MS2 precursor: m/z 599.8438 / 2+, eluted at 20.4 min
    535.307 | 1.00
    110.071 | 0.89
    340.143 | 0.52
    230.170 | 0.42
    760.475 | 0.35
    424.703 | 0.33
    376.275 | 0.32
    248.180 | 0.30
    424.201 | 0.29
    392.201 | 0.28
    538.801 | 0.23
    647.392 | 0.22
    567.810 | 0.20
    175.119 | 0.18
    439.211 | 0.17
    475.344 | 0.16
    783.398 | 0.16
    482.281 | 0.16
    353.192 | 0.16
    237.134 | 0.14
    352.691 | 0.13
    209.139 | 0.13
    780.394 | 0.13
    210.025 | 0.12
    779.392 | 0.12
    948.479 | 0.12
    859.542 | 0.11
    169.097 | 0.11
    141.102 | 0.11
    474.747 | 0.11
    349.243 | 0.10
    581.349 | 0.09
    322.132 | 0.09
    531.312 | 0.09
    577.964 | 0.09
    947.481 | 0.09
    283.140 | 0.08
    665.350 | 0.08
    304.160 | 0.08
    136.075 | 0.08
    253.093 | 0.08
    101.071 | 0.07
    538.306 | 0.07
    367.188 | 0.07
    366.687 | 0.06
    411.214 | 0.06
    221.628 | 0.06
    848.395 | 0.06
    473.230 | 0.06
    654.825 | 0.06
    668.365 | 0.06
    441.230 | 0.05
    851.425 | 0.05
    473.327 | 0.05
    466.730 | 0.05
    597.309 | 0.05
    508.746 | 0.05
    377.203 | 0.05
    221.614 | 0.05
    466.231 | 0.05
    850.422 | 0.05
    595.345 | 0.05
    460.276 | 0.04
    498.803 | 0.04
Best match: AMHVIGDVK[TMT6plex]
Chance of being right: 0.99
Competing matches: n/a
Error: -1.0 ppm
Backbone bonds with an ion: 6 of 8
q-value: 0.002
Organism: Oceanidesulfovibrio marinus
Assigned peaks:
    535.307 | 1.00 = unknown
    110.071 | 0.89 = Imm-H
    340.143 | 0.52 = b3
    230.170 | 0.42 = cleaved tag
    760.475 | 0.35 = y5
    424.703 | 0.33 = unknown
    376.275 | 0.32 = y1
    248.180 | 0.30 = unknown
    424.201 | 0.29 = unknown
    392.201 | 0.28 = unknown
    538.801 | 0.23 = unknown
    647.392 | 0.22 = y4
    567.810 | 0.20 = unknown
    175.119 | 0.18 = unknown
    439.211 | 0.17 = b4
    475.344 | 0.16 = y2
    783.398 | 0.16 = unknown
    482.281 | 0.16 = unknown
    353.192 | 0.16 = unknown
    237.134 | 0.14 = unknown
    352.691 | 0.13 = unknown
    209.139 | 0.13 = unknown
    780.394 | 0.13 = unknown
    210.025 | 0.12 = unknown
    779.392 | 0.12 = unknown
    948.479 | 0.12 = unknown
    859.542 | 0.11 = y6
    169.097 | 0.11 = unknown
    141.102 | 0.11 = unknown
    474.747 | 0.11 = unknown
    349.243 | 0.10 = unknown
    581.349 | 0.09 = unknown
    322.132 | 0.09 = b3-H2O
    531.312 | 0.09 = unknown
    577.964 | 0.09 = unknown
    947.481 | 0.09 = unknown
    283.140 | 0.08 = unknown
    665.350 | 0.08 = unknown
    304.160 | 0.08 = unknown
    136.075 | 0.08 = unknown
    253.093 | 0.08 = unknown
    101.071 | 0.07 = unknown
    538.306 | 0.07 = unknown
    367.188 | 0.07 = unknown
    366.687 | 0.06 = unknown
    411.214 | 0.06 = a4
    221.628 | 0.06 = unknown
    848.395 | 0.06 = unknown
    473.230 | 0.06 = unknown
    654.825 | 0.06 = unknown
    668.365 | 0.06 = unknown
    441.230 | 0.05 = unknown
    851.425 | 0.05 = unknown
    473.327 | 0.05 = unknown
    466.730 | 0.05 = unknown
    597.309 | 0.05 = unknown
    508.746 | 0.05 = unknown
    377.203 | 0.05 = unknown
    221.614 | 0.05 = unknown
    466.231 | 0.05 = unknown
    850.422 | 0.05 = unknown
    595.345 | 0.05 = unknown
    460.276 | 0.04 = unknown
    498.803 | 0.04 = y7++

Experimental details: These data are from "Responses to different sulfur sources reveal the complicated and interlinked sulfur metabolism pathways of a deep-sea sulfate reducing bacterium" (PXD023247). The analysed material came from Oceanidesulfovibrio marinus. Sample conditions: run type: fraction series; strain: CS1; material: cells. The digesting enzyme was trypsin. Fragmentation: HCD; instrument: Q Exactive Plus.